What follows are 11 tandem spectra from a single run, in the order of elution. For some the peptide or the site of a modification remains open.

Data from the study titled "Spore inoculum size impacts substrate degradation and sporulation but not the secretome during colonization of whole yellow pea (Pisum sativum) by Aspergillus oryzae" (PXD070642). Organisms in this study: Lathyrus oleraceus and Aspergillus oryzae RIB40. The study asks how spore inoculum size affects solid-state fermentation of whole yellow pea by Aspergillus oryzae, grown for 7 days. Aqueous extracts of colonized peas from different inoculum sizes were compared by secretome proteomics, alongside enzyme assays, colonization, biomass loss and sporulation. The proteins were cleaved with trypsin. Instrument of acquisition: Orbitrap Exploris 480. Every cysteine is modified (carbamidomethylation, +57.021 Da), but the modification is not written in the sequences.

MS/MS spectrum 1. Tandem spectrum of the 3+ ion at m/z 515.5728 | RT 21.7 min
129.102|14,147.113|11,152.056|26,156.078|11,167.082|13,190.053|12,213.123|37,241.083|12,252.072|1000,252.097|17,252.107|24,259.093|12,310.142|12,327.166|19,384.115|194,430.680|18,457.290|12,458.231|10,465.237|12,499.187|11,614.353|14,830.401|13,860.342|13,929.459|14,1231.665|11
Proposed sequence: EEEEVVEDEPGKR, good, 90%
Monoisotopic mass: 1543.7002 Da | Share of listed intensity explained: 5%
Peak assignments:
129.102|14 (unassigned),147.113|11 (unassigned),152.056|26 (unassigned),156.078|11 (unassigned),167.082|13 (unassigned),190.053|12 (unassigned),213.123|37 (unassigned),241.083|12 (b2-H2O),252.072|1000 (unassigned),252.097|17 (unassigned),252.107|24 (unassigned),259.093|12 (b2),310.142|12 (unassigned),327.166|19 (unassigned),384.115|194 (unassigned),430.680|18 (unassigned),457.290|12 (y4),458.231|10 (unassigned),465.237|12 (y8^2),499.187|11 (unassigned),614.353|14 (unassigned),830.401|13 (y7),860.342|13 (unassigned),929.459|14 (y8),1231.665|11 (unassigned)

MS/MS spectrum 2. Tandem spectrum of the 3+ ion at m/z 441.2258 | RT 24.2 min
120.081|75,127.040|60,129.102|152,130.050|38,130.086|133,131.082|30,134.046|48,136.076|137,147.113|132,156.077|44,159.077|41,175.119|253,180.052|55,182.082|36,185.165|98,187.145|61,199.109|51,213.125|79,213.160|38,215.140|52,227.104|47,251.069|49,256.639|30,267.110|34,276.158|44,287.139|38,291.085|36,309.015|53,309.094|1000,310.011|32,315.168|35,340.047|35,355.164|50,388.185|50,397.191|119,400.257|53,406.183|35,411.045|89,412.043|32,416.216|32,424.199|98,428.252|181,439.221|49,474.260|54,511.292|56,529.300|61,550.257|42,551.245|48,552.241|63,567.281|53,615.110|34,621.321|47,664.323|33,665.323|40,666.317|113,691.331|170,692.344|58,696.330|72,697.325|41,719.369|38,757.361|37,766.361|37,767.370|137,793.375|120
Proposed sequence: KGEITPEQYEK, firm, 99%
Monoisotopic mass: 1320.6561 Da | Share of listed intensity explained: 29%
Peak assignments:
120.081|75 (unassigned),127.040|60 (unassigned),129.102|152 (y1-H2O),130.050|38 (unassigned),130.086|133 (y1-NH3),131.082|30 (unassigned),134.046|48 (unassigned),136.076|137 (Imm-Y),147.113|132 (y1),156.077|44 (unassigned),159.077|41 (unassigned),175.119|253 (unassigned),180.052|55 (unassigned),182.082|36 (unassigned),185.165|98 (unassigned),187.145|61 (unassigned),199.109|51 (unassigned),213.125|79 (unassigned),213.160|38 (unassigned),215.140|52 (unassigned),227.104|47 (unassigned),251.069|49 (unassigned),256.639|30 (b5-NH3^2),267.110|34 (unassigned),276.158|44 (y2),287.139|38 (unassigned),291.085|36 (unassigned),309.015|53 (unassigned),309.094|1000 (unassigned),310.011|32 (unassigned),315.168|35 (b3),340.047|35 (unassigned),355.164|50 (internal-PEQ),388.185|50 (y6-H2O^2),397.191|119 (y6^2),400.257|53 (a4),406.183|35 (unassigned),411.045|89 (unassigned),412.043|32 (unassigned),416.216|32 (unassigned),424.199|98 (unassigned),428.252|181 (b4),439.221|49 (y3),474.260|54 (unassigned),511.292|56 (b5-H2O),529.300|61 (b5),550.257|42 (y4-NH3),551.245|48 (unassigned),552.241|63 (unassigned),567.281|53 (y4),615.110|34 (unassigned),621.321|47 (unassigned),664.323|33 (unassigned),665.323|40 (unassigned),666.317|113 (unassigned),691.331|170 (unassigned),692.344|58 (unassigned),696.330|72 (unassigned),697.325|41 (unassigned),719.369|38 (unassigned),757.361|37 (unassigned),766.361|37 (unassigned),767.370|137 (unassigned),793.375|120 (y6)

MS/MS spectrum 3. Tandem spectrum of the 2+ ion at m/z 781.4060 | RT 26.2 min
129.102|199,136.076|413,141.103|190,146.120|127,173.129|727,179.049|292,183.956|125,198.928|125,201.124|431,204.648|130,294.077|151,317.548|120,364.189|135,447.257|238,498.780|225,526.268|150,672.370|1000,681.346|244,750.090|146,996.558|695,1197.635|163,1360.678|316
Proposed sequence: TVYSNPNIPQDGKK via the M+1 peak, good, 90%
Monoisotopic mass: 1559.7944 Da | Share of listed intensity explained: 74%
Peak assignments:
129.102|199 (y1-H2O),136.076|413 (Imm-Y),141.103|190 (unassigned),146.120|127 (unassigned),173.129|727 (a2),179.049|292 (unassigned),183.956|125 (unassigned),198.928|125 (unassigned),201.124|431 (b2),204.648|130 (unassigned),294.077|151 (unassigned),317.548|120 (unassigned),364.189|135 (b3),447.257|238 (y4),498.780|225 (y9^2),526.268|150 (internal-PQDGK),672.370|1000 (y6),681.346|244 (unassigned),750.090|146 (unassigned),996.558|695 (y9),1197.635|163 (y11),1360.678|316 (y12)

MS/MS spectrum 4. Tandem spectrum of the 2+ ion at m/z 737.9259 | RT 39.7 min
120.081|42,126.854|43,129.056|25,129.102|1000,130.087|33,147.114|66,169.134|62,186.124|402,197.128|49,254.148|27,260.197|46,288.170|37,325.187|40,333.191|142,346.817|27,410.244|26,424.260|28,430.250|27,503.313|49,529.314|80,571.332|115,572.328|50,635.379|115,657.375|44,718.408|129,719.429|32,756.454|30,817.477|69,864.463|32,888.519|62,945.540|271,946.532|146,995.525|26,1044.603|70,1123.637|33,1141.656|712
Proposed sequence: FGKPVGAVGSAATALK via the M+1 peak, firm, 99%
Monoisotopic mass: 1472.8351 Da | Share of listed intensity explained: 89%
Peak assignments:
120.081|42 (Imm-F),126.854|43 (unassigned),129.056|25 (unassigned),129.102|1000 (y1-H2O),130.087|33 (y1-NH3),147.114|66 (y1),169.134|62 (internal-PV-CO),186.124|402 (internal-GK),197.128|49 (internal-PV),254.148|27 (internal-PVG),260.197|46 (y2),288.170|37 (unassigned),325.187|40 (internal-PVGA),333.191|142 (b3),346.817|27 (unassigned),410.244|26 (unassigned),424.260|28 (unassigned),430.250|27 (b4),503.313|49 (y5),529.314|80 (b5),571.332|115 (y13^2),572.328|50 (unassigned),635.379|115 (y14^2),657.375|44 (b7),718.408|129 (y8),719.429|32 (unassigned),756.454|30 (b8),817.477|69 (y9),864.463|32 (unassigned),888.519|62 (y10),945.540|271 (y11),946.532|146 (unassigned),995.525|26 (unassigned),1044.603|70 (y12),1123.637|33 (y13-H2O),1141.656|712 (y13)

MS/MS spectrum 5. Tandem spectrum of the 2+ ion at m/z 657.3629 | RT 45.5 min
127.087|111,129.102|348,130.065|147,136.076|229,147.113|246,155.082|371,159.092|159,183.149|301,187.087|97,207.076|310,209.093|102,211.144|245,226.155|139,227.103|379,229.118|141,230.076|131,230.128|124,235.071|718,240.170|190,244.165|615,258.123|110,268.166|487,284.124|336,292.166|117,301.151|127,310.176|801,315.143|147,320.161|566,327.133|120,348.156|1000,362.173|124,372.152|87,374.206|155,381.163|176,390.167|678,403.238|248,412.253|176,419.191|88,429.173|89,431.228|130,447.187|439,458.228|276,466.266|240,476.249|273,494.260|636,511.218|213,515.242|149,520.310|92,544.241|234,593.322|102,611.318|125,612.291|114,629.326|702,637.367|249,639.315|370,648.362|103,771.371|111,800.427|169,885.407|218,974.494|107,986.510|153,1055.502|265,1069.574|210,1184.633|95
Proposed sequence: KPLGTGTDLWPK via the M+1 peak, tentative, 45%; or something unlisted, tentative, 55%
Peak assignments:
127.087|111 (unassigned),129.102|348 (y1-H2O),130.065|147 (unassigned),136.076|229 (unassigned),147.113|246 (y1),155.082|371 (unassigned),159.092|159 (Imm-W),183.149|301 (unassigned),187.087|97 (unassigned),207.076|310 (unassigned),209.093|102 (unassigned),211.144|245 (unassigned),226.155|139 (b2),227.103|379 (unassigned),229.118|141 (unassigned),230.076|131 (unassigned),230.128|124 (unassigned),235.071|718 (unassigned),240.170|190 (unassigned),244.165|615 (y2),258.123|110 (unassigned),268.166|487 (unassigned),284.124|336 (unassigned),292.166|117 (unassigned),301.151|127 (unassigned),310.176|801 (unassigned),315.143|147 (unassigned),320.161|566 (unassigned),327.133|120 (unassigned),348.156|1000 (unassigned),362.173|124 (unassigned),372.152|87 (unassigned),374.206|155 (unassigned),381.163|176 (unassigned),390.167|678 (unassigned),403.238|248 (unassigned),412.253|176 (unassigned),419.191|88 (unassigned),429.173|89 (unassigned),431.228|130 (unassigned),447.187|439 (unassigned),458.228|276 (unassigned),466.266|240 (unassigned),476.249|273 (unassigned),494.260|636 (unassigned),511.218|213 (unassigned),515.242|149 (unassigned),520.310|92 (unassigned),544.241|234 (unassigned),593.322|102 (unassigned),611.318|125 (unassigned),612.291|114 (unassigned),629.326|702 (unassigned),637.367|249 (b7-H2O),639.315|370 (unassigned),648.362|103 (unassigned),771.371|111 (unassigned),800.427|169 (unassigned),885.407|218 (unassigned),974.494|107 (y9),986.510|153 (unassigned),1055.502|265 (unassigned),1069.574|210 (b10),1184.633|95 (y11)

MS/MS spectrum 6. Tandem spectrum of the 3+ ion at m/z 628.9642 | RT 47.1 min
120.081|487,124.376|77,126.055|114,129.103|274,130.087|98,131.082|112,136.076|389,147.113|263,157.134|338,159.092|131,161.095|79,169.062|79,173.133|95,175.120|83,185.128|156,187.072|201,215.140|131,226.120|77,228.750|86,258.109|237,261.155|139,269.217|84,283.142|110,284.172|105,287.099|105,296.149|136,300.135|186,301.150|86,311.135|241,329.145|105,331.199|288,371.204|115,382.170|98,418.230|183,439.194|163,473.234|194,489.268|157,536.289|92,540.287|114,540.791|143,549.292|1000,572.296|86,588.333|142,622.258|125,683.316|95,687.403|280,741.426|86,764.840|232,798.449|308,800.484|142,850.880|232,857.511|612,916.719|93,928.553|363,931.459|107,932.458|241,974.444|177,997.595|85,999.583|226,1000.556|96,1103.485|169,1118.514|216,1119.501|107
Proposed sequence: ALTAYYVEHDADFQNK, firm, 99%
Monoisotopic mass: 1883.8690 Da | Share of listed intensity explained: 29%
Peak assignments:
120.081|487 (Imm-F),124.376|77 (unassigned),126.055|114 (unassigned),129.103|274 (y1-H2O),130.087|98 (y1-NH3),131.082|112 (y2^2),136.076|389 (Imm-Y),147.113|263 (y1),157.134|338 (a2),159.092|131 (unassigned),161.095|79 (unassigned),169.062|79 (unassigned),173.133|95 (unassigned),175.120|83 (unassigned),185.128|156 (b2),187.072|201 (unassigned),215.140|131 (unassigned),226.120|77 (unassigned),228.750|86 (unassigned),258.109|237 (unassigned),261.155|139 (y2),269.217|84 (unassigned),283.142|110 (unassigned),284.172|105 (unassigned),287.099|105 (unassigned),296.149|136 (unassigned),300.135|186 (unassigned),301.150|86 (unassigned),311.135|241 (unassigned),329.145|105 (unassigned),331.199|288 (unassigned),371.204|115 (y3-H2O),382.170|98 (unassigned),418.230|183 (unassigned),439.194|163 (unassigned),473.234|194 (unassigned),489.268|157 (unassigned),536.289|92 (y4),540.287|114 (unassigned),540.791|143 (unassigned),549.292|1000 (unassigned),572.296|86 (unassigned),588.333|142 (unassigned),622.258|125 (unassigned),683.316|95 (y11^2),687.403|280 (unassigned),741.426|86 (unassigned),764.840|232 (y12^2),798.449|308 (unassigned),800.484|142 (unassigned),850.880|232 (y14^2),857.511|612 (unassigned),916.719|93 (unassigned),928.553|363 (unassigned),931.459|107 (unassigned),932.458|241 (unassigned),974.444|177 (y8),997.595|85 (unassigned),999.583|226 (unassigned),1000.556|96 (unassigned),1103.485|169 (y9),1118.514|216 (unassigned),1119.501|107 (unassigned)

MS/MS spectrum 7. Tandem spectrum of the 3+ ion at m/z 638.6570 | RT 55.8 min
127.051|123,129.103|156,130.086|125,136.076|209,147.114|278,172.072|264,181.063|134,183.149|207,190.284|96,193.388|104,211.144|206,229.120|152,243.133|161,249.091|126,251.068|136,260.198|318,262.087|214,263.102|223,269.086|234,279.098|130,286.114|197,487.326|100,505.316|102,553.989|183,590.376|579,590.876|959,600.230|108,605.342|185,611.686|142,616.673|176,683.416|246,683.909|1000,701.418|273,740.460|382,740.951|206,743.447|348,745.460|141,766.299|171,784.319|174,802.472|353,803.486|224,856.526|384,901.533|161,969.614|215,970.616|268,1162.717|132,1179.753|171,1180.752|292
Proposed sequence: TM(ox)TYSPSVEVTADVAVVK via the M+1 peak, good, 90%
Monoisotopic mass: 1911.9499 Da | Share of listed intensity explained: 21%
Peak assignments:
127.051|123 (unassigned),129.103|156 (y1-H2O),130.086|125 (y1-NH3),136.076|209 (Imm-Y),147.114|278 (y1),172.072|264 (unassigned),181.063|134 (unassigned),183.149|207 (unassigned),190.284|96 (unassigned),193.388|104 (unassigned),211.144|206 (unassigned),229.120|152 (unassigned),243.133|161 (unassigned),249.091|126 (b2),251.068|136 (unassigned),260.198|318 (unassigned),262.087|214 (unassigned),263.102|223 (unassigned),269.086|234 (unassigned),279.098|130 (unassigned),286.114|197 (unassigned),487.326|100 (unassigned),505.316|102 (unassigned),553.989|183 (unassigned),590.376|579 (unassigned),590.876|959 (unassigned),600.230|108 (b5),605.342|185 (unassigned),611.686|142 (unassigned),616.673|176 (unassigned),683.416|246 (y7-H2O),683.909|1000 (unassigned),701.418|273 (y7),740.460|382 (unassigned),740.951|206 (unassigned),743.447|348 (unassigned),745.460|141 (unassigned),766.299|171 (b7-H2O),784.319|174 (b7),802.472|353 (y8),803.486|224 (unassigned),856.526|384 (unassigned),901.533|161 (y9),969.614|215 (unassigned),970.616|268 (unassigned),1162.717|132 (unassigned),1179.753|171 (unassigned),1180.752|292 (unassigned)

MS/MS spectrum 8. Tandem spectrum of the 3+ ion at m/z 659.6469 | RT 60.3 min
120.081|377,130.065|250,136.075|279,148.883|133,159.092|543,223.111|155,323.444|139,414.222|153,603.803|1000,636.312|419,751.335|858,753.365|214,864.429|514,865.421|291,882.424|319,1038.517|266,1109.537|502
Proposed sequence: YIHGGPQSSWLDSWSTR, good, 90%
Monoisotopic mass: 1975.9177 Da | Share of listed intensity explained: 46%
Peak assignments:
120.081|377 (unassigned),130.065|250 (unassigned),136.075|279 (Imm-Y),148.883|133 (unassigned),159.092|543 (Imm-W),223.111|155 (unassigned),323.444|139 (unassigned),414.222|153 (b3),603.803|1000 (unassigned),636.312|419 (y5),751.335|858 (y6),753.365|214 (b7),864.429|514 (y7),865.421|291 (unassigned),882.424|319 (unassigned),1038.517|266 (unassigned),1109.537|502 (unassigned)

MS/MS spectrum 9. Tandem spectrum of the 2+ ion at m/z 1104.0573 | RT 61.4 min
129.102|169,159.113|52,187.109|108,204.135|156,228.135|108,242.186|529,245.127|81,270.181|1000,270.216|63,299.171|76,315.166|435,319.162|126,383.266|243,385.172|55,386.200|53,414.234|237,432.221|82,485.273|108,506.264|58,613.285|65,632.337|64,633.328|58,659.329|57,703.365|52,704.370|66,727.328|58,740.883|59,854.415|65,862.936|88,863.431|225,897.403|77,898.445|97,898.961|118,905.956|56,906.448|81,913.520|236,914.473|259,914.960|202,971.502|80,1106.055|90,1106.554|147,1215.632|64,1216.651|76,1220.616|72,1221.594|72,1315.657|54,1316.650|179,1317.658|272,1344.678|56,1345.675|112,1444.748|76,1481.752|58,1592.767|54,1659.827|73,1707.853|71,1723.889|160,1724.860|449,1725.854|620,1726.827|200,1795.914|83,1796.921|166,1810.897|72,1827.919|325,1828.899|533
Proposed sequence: SVQVAPFYPGTHFTAVSVN(deam)GK, tentative, 50%; or something unlisted, tentative, 50%
Peak assignments:
129.102|169 (y1-H2O),159.113|52 (a2),187.109|108 (b2),204.135|156 (y2),228.135|108 (unassigned),242.186|529 (unassigned),245.127|81 (unassigned),270.181|1000 (unassigned),270.216|63 (unassigned),299.171|76 (unassigned),315.166|435 (b3),319.162|126 (y3),383.266|243 (unassigned),385.172|55 (unassigned),386.200|53 (unassigned),414.234|237 (b4),432.221|82 (unassigned),485.273|108 (b5),506.264|58 (unassigned),613.285|65 (unassigned),632.337|64 (unassigned),633.328|58 (unassigned),659.329|57 (unassigned),703.365|52 (unassigned),704.370|66 (unassigned),727.328|58 (unassigned),740.883|59 (unassigned),854.415|65 (unassigned),862.936|88 (unassigned),863.431|225 (unassigned),897.403|77 (unassigned),898.445|97 (unassigned),898.961|118 (unassigned),905.956|56 (unassigned),906.448|81 (y9-NH3),913.520|236 (unassigned),914.473|259 (unassigned),914.960|202 (unassigned),971.502|80 (b9-H2O),1106.055|90 (unassigned),1106.554|147 (unassigned),1215.632|64 (unassigned),1216.651|76 (unassigned),1220.616|72 (unassigned),1221.594|72 (unassigned),1315.657|54 (y13),1316.650|179 (unassigned),1317.658|272 (unassigned),1344.678|56 (unassigned),1345.675|112 (unassigned),1444.748|76 (unassigned),1481.752|58 (unassigned),1592.767|54 (unassigned),1659.827|73 (unassigned),1707.853|71 (unassigned),1723.889|160 (unassigned),1724.860|449 (unassigned),1725.854|620 (unassigned),1726.827|200 (unassigned),1795.914|83 (unassigned),1796.921|166 (unassigned),1810.897|72 (unassigned),1827.919|325 (unassigned),1828.899|533 (unassigned)

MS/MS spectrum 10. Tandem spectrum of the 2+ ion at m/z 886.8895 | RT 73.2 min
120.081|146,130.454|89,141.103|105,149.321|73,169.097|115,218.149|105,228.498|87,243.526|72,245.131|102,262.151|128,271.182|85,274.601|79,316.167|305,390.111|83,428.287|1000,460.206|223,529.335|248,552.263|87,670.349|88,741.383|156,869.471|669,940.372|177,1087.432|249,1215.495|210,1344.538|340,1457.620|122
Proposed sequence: APFLEQFTDDW(diox)ESR, good, 85%; or something unlisted, speculative, 15%
Monoisotopic mass: 1771.7689 Da | Share of listed intensity explained: 37%
Peak assignments:
120.081|146 (Imm-F),130.454|89 (unassigned),141.103|105 (a2),149.321|73 (unassigned),169.097|115 (b2),218.149|105 (unassigned),228.498|87 (unassigned),243.526|72 (unassigned),245.131|102 (unassigned),262.151|128 (y2),271.182|85 (unassigned),274.601|79 (unassigned),316.167|305 (b3),390.111|83 (unassigned),428.287|1000 (unassigned),460.206|223 (unassigned),529.335|248 (unassigned),552.263|87 (unassigned),670.349|88 (unassigned),741.383|156 (unassigned),869.471|669 (unassigned),940.372|177 (y7),1087.432|249 (y8),1215.495|210 (y9),1344.538|340 (y10),1457.620|122 (y11)

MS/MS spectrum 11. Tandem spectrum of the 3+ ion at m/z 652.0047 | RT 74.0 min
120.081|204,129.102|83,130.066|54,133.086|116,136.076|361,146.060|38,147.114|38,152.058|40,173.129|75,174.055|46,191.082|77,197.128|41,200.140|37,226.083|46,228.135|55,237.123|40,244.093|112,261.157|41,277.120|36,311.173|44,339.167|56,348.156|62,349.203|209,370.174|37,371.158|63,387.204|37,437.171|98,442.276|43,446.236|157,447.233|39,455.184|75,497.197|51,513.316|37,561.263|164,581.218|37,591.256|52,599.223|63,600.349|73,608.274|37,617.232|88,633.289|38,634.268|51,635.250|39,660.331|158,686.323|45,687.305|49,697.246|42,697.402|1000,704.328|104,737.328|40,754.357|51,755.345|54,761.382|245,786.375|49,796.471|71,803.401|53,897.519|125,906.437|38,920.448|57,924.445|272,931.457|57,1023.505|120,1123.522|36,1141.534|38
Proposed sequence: QSTAYGFWLTVPSAPVAR via the M+3 peak, good, 90%
Monoisotopic mass: 1949.9999 Da | Share of listed intensity explained: 40%
Peak assignments:
120.081|204 (Imm-F),129.102|83 (unassigned),130.066|54 (unassigned),133.086|116 (unassigned),136.076|361 (Imm-Y),146.060|38 (unassigned),147.114|38 (unassigned),152.058|40 (unassigned),173.129|75 (unassigned),174.055|46 (unassigned),191.082|77 (unassigned),197.128|41 (unassigned),200.140|37 (unassigned),226.083|46 (unassigned),228.135|55 (unassigned),237.123|40 (unassigned),244.093|112 (unassigned),261.157|41 (unassigned),277.120|36 (unassigned),311.173|44 (unassigned),339.167|56 (unassigned),348.156|62 (unassigned),349.203|209 (y7^2),370.174|37 (b4-H2O),371.158|63 (b4-NH3),387.204|37 (unassigned),437.171|98 (unassigned),442.276|43 (y4),446.236|157 (unassigned),447.233|39 (unassigned),455.184|75 (unassigned),497.197|51 (unassigned),513.316|37 (y5),561.263|164 (unassigned),581.218|37 (unassigned),591.256|52 (unassigned),599.223|63 (unassigned),600.349|73 (y6),608.274|37 (b6),617.232|88 (unassigned),633.289|38 (unassigned),634.268|51 (unassigned),635.250|39 (unassigned),660.331|158 (unassigned),686.323|45 (unassigned),687.305|49 (unassigned),697.246|42 (unassigned),697.402|1000 (y7),704.328|104 (unassigned),737.328|40 (b7-H2O),754.357|51 (unassigned),755.345|54 (b7),761.382|245 (unassigned),786.375|49 (unassigned),796.471|71 (y8),803.401|53 (unassigned),897.519|125 (y9),906.437|38 (unassigned),920.448|57 (unassigned),924.445|272 (unassigned),931.457|57 (unassigned),1023.505|120 (unassigned),1123.522|36 (unassigned),1141.534|38 (unassigned)